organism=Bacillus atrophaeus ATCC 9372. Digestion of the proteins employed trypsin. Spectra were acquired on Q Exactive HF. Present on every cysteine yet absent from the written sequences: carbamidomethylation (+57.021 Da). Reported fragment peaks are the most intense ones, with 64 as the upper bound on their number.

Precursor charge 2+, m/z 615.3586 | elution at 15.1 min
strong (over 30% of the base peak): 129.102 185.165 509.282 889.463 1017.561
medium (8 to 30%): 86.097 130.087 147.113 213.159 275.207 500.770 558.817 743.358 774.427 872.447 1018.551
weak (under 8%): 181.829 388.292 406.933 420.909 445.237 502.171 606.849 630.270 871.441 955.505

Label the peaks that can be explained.
147.11  y_1 +K
275.21  y_2 +K
388.29  y_3 +I
889.46  y_7
445.24  y_7(2+)
1017.56  y_8 +K
509.28  y_8(2+)
558.82  y_9(2+) +V
213.16  b_2 +LV
955.51  b_8
129.10  y_1-H2O
130.09  y_1-NH3
500.77  y_8-NH3(2+)
185.17  a_2
606.85  p-NH3(2+)
86.10  immonium L/I

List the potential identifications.
LVKDQEEIKK, high, 99%